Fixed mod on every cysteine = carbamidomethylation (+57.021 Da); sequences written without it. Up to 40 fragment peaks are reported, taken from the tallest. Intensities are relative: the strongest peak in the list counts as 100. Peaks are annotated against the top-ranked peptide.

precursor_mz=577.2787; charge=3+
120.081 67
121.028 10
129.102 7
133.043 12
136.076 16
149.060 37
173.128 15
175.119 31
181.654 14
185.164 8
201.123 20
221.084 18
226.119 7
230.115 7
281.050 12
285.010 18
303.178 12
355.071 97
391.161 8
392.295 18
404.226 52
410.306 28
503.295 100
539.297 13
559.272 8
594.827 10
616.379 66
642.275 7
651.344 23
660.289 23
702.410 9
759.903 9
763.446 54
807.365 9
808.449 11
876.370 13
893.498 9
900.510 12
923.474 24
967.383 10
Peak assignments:
175.12  y1 +R
303.18  y2 +Q
404.23  y3 +T
503.30  y4 +V
616.38  y5 +L
763.45  y6 +F
923.47  y7 +C
201.12  b2 +VT
660.29  b7
967.38  b9 +FC
642.28  b7-H2O
173.13  a2
230.12  TQ internal
120.08  immonium F
133.04  immonium C(cam)
Peptide call: VTGSAEDFCFLVTQR [near certain, 99%]
Formula: C75H116N20O25S
Intensity explained: 54%
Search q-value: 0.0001
Protein: Uncharacterized protein Rv0036c (Rv0036c, P9WM91)
Protein positions: 210-224
Stretches of unproven order: V1-T2, G3-D7

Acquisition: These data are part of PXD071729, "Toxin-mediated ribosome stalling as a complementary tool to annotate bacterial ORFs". Sample: Mycobacterium tuberculosis H37Rv. The proteins underwent trypsin digestion. The measurements were made on Orbitrap Eclipse.